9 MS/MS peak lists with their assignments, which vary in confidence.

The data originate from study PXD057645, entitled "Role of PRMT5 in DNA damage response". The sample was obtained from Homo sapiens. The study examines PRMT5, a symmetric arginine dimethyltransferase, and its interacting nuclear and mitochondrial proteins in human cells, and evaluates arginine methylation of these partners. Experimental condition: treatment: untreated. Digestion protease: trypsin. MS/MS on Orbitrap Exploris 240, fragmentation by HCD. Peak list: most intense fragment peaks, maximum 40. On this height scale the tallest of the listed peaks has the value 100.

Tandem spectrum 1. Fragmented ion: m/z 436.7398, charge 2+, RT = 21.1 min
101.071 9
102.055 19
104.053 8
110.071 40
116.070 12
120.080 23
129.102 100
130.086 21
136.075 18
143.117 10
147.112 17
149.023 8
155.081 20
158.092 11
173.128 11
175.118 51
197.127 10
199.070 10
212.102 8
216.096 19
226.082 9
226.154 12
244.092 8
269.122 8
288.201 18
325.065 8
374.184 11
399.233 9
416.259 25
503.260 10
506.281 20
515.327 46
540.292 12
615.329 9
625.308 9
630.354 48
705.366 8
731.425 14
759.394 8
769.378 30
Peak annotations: none made
Putative peptide: no peptide assigned

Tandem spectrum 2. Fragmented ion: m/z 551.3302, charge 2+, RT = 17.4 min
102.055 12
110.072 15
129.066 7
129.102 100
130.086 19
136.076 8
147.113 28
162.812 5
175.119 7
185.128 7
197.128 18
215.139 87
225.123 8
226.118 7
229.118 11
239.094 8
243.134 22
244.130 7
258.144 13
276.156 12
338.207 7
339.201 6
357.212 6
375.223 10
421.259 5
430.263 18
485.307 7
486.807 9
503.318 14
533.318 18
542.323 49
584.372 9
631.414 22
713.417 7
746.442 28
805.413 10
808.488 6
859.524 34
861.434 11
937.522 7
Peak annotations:
y1 +K 147.11
y2 +E 276.16
y3 +V 375.22
y4 +K 503.32
y5 +K 631.41
y6 +D 746.44
y7 +L 859.52
y7++ 430.26
y8++ +I 486.81
b2 +EI 243.13
y1-H2O 129.10
y1-NH3 130.09
y2-H2O 258.14
y3-H2O 357.21
y4-H2O 485.31
y7-H2O++ 421.26
b2-H2O 225.12
b3-H2O 338.21
b7-H2O 808.49
a1 102.06
a2 215.14
p-H2O++ 542.32
LD internal 229.12
DK internal 244.13
Putative peptide: EILDKKVEK, very high
Formula: C49H88N12O16; Precursor error: +1.6 ppm; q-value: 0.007

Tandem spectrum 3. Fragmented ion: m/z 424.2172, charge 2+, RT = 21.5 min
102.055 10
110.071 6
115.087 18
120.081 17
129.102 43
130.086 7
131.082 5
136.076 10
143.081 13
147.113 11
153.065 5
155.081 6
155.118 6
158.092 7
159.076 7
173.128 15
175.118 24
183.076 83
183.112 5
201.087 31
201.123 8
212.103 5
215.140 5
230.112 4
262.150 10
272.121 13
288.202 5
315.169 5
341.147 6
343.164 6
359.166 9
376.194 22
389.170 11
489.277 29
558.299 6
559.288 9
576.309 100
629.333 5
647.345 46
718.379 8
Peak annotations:
y1 +R 175.12
y6 647.35
y7 +A 718.38
b2 +EA 201.09
y1-NH3 158.09
y6-H2O 629.33
y6-H2O++ 315.17
b2-H2O 183.08
a1 102.06
Putative peptide: EASTGK(+42.01)GR, moderate

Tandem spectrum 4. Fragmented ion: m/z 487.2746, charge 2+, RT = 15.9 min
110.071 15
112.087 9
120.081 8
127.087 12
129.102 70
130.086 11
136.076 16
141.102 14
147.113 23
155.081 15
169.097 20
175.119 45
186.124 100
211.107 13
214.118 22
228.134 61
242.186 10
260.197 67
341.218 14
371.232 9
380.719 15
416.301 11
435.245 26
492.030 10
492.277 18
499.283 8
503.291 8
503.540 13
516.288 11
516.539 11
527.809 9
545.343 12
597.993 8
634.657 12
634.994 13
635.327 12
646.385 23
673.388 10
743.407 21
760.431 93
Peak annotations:
y1 +R 175.12
y3 +KL 416.30
y4 +E 545.34
y5 +T 646.39
y6 +N 760.43
y6++ 380.72
b2 +NV 214.12
y6-NH3 743.41
a2 186.12
EKL internal 371.23
R-NH3 immonium 112.09
Putative peptide: NVNTEKLR, high
Formula: C40H72N14O14; Precursor error: -0.6 ppm; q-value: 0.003; Protein: Eukaryotic translation initiation factor 5B (EIF5B, O60841); Protein's organism: Homo sapiens

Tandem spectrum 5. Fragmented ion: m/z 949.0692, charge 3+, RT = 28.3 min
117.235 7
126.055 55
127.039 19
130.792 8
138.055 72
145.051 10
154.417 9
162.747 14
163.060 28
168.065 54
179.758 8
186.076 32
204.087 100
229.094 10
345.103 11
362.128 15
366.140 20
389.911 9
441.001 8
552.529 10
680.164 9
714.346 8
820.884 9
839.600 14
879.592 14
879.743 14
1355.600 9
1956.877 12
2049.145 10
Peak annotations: none made
Putative peptide: unassigned

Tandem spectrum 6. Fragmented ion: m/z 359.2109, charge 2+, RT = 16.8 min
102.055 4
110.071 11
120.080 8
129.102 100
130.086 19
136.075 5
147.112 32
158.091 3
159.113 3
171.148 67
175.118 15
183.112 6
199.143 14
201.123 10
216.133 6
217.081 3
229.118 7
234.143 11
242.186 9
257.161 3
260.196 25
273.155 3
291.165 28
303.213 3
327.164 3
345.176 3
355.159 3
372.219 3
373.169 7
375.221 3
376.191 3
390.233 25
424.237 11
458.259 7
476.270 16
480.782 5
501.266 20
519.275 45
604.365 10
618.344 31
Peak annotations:
y1 +K 147.11
y2 +S 234.14
y3 +G 291.17
y4 +V 390.23
y5 +E 519.28
y6 +V 618.34
b2 +VV 199.14
y1-H2O 129.10
y1-NH3 130.09
y2-H2O 216.13
y3-H2O 273.16
y4-H2O 372.22
y5-H2O 501.27
a2 171.15
VE-CO internal 201.12
VE internal 229.12
EVGS internal 373.17
E immonium 102.06
Putative peptide: VVEVGSK, high
Formula: C31H56N8O11; Precursor error: +0.5 ppm; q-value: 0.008; Protein: Pyruvate kinase PKM (PKM, P14618); Protein's organism: Homo sapiens

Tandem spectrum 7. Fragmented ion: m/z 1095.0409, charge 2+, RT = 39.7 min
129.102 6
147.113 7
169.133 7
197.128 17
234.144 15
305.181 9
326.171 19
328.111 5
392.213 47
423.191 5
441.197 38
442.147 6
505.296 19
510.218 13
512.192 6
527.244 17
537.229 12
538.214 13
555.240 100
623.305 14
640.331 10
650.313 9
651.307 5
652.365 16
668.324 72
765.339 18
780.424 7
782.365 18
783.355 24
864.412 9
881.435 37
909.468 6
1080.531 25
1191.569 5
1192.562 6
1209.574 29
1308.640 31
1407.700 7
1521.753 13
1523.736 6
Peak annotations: none made
Putative peptide: none found

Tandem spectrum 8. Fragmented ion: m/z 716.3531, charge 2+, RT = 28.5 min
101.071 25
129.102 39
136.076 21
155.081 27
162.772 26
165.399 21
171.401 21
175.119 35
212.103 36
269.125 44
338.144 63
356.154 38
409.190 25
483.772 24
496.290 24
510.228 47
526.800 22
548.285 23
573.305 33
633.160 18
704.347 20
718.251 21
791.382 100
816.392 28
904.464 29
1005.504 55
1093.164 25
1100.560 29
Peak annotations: none made
Putative peptide: unknown

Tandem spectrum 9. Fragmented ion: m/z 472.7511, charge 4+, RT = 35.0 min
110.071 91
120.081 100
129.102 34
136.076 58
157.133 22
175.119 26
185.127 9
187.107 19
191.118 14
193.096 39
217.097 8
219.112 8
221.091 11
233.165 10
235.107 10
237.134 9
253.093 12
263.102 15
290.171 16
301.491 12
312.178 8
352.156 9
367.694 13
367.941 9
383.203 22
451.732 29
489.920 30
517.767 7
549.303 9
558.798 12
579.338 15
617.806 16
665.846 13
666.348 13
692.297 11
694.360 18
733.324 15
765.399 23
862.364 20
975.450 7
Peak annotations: none made
Putative peptide: no confident match